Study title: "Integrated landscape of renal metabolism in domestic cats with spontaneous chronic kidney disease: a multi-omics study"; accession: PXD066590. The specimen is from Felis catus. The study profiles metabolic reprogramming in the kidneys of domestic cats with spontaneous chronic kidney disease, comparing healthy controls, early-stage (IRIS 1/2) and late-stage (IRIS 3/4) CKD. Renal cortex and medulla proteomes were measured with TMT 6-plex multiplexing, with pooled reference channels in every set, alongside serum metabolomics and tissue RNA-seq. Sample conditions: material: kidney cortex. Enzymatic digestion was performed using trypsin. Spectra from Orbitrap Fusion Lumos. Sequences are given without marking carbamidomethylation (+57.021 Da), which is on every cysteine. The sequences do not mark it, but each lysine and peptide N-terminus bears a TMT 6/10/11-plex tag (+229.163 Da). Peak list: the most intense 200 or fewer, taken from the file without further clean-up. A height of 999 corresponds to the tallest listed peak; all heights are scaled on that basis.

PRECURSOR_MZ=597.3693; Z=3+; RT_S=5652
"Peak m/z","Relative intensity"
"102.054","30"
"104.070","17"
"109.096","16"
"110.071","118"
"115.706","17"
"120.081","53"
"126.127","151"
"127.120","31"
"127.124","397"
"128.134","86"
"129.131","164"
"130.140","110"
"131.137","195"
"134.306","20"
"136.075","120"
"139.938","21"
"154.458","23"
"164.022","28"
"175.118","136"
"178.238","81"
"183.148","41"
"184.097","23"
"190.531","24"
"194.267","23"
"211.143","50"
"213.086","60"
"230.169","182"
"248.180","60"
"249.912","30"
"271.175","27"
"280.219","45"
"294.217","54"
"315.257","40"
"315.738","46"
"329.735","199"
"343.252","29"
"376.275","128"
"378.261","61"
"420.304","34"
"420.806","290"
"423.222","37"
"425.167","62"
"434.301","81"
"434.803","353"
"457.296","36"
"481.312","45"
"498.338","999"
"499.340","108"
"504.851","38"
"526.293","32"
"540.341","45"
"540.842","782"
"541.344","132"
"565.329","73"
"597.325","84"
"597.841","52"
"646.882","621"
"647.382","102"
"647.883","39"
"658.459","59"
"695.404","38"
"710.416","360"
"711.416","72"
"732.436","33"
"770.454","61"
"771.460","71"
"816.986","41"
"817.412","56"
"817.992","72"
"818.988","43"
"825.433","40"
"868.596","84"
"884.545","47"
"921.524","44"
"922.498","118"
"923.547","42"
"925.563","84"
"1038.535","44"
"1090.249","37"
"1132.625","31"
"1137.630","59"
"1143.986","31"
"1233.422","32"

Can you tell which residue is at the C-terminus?
Arginine, symbol R.

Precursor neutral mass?
Applying (m/z − 1.00728) × 3 yields 1789.086 Da.

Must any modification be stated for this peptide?
No, none to report.

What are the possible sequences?
KAPLPDPDPLLR, probability 0.99

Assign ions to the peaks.
126.127 = reporter ion; 127.120 = reporter ion; 127.124 = reporter ion; 128.134 = reporter ion; 129.131 = reporter ion; 130.140 = reporter ion; 131.137 = reporter ion; 175.118 = y1; 183.148 = internal PL-CO; 211.143 = internal PL; 213.086 = internal PD; 230.169 = whole tag; 271.175 = y2-NH3; 294.217 = b1^2; 329.735 = b2^2; 378.261 = b3^2; 423.222 = internal PLPD; 425.167 = internal PDPD; 434.803 = b4^2; 481.312 = y4-NH3; 498.338 = y4; 499.340 = y4 isotope; 540.842 = b6^2; 541.344 = b6^2 isotope; 646.882 = b8^2; 647.382 = b8^2 isotope; 647.883 = b8^2 2nd isotope; 658.459 = b2; 695.404 = b9^2; 710.416 = y6; 711.416 = y6 isotope; 868.596 = b4; 922.498 = y8; 1132.625 = y10

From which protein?
Pro-interleukin-16 (IL16, A0ABI7ZVL7), residues 1091 to 1102.

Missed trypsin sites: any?
Missed cleavage count: 1; located after K1.

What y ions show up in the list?
y1, y4, y6, y8 and y10.